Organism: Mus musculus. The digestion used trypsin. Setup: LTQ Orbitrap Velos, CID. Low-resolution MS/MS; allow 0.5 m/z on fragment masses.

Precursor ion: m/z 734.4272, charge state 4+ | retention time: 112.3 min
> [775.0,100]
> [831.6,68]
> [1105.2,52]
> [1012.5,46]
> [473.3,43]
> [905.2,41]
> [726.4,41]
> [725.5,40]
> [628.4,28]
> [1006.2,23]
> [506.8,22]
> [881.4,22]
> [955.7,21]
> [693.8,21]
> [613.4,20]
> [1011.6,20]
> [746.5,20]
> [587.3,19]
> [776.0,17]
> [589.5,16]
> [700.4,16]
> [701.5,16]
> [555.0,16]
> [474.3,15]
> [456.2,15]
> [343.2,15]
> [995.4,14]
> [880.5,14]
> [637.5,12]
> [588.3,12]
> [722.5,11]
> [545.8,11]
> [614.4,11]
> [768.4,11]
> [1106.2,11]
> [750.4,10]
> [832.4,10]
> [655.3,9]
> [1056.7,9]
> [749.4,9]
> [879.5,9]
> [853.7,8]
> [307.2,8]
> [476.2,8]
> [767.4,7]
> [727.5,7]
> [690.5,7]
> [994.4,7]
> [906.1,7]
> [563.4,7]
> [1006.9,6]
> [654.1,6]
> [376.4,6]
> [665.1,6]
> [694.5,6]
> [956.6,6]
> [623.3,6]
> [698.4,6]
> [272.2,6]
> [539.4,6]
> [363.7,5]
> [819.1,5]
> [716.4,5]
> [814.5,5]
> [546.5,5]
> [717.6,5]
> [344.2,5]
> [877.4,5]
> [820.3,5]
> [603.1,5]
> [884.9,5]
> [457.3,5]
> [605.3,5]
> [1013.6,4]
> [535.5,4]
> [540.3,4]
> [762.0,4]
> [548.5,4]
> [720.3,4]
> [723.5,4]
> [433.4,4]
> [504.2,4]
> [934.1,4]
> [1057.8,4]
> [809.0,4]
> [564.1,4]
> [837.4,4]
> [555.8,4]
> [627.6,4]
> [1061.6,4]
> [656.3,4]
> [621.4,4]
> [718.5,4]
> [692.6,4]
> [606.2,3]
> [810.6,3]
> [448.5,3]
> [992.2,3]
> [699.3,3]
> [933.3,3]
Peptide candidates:
#1 [TMT6plex]-VFHLPTTTFIGGQEPALPLREIIR | 0.99
Mods: a TMT 6/10/11-plex tag on the N-terminus | Chemical formula: C134[13C]4H221N34[15N]O35 | Theoretical neutral mass: 2933.6694 Da | Mass error: +3.5 ppm | Matched intensity: 41% | Bond coverage: 11 of 23 | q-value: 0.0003 | Protein: 2-oxoglutarate dehydrogenase complex component E1 (Ogdh, Q60597) | Species: Mus musculus
Explained peaks: [(307.2, "b3++"), (476.2, "b2+"), (555.0, "y15+++ or b8-H2O++"), (589.5, "y10++"), (613.4, "b3+"), (637.5, "b9++ or y17+++"), (693.8, "b10++"), (722.5, "b11++"), (726.4, "b4+"), (727.5, "b4+ isotope"), (746.5, "y13++"), (775.0, "y14++ or y21+++"), (831.6, "y15++"), (879.5, "b14++ or y7-NH3+"), (905.2, "y16++"), (955.7, "y17++"), (1006.2, "y18++"), (1056.7, "y19++"), (1105.2, "y20++")]